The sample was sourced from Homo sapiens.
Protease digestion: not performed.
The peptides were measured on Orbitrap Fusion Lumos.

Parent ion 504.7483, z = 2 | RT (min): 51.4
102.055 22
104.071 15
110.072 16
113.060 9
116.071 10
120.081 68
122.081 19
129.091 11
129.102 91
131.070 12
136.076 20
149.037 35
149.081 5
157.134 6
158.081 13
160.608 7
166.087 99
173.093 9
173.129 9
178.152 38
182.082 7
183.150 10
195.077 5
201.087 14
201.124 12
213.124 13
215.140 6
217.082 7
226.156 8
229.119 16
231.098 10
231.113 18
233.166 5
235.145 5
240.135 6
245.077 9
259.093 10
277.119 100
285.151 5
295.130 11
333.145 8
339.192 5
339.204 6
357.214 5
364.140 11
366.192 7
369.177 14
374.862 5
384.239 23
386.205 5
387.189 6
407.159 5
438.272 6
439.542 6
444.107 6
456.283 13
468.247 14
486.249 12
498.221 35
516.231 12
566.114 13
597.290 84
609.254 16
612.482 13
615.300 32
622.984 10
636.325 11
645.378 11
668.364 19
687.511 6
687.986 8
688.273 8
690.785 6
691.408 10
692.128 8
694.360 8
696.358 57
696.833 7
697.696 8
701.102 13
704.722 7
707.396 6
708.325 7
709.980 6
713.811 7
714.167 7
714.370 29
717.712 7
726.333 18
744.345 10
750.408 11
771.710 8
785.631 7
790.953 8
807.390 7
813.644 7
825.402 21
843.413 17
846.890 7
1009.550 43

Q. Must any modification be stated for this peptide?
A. No, nothing to report.

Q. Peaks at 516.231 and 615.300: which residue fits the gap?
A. The distance between the peaks is 99.069, which fits the residue mass of valine (V), 99.068.

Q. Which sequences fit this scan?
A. EEKEVVEF, high

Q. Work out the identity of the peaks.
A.
* 166.09 = y1
* 295.13 = y2
* 750.41 = y6
* 259.09 = b2
* 387.19 = b3
* 516.23 = b4
* 615.30 = b5
* 714.37 = b6
* 843.41 = b7
* 277.12 = y2-H2O
* 369.18 = b3-H2O
* 498.22 = b4-H2O
* 597.29 = b5-H2O
* 696.36 = b6-H2O
* 825.40 = b7-H2O
* 102.06 = a1
* 231.10 = a2
* 201.12 = EV-CO internal
* 229.12 = EV internal
* 339.20 = KEV-H2O internal
* 357.21 = KEV internal
* 456.28 = KEVV internal
* 120.08 = imm F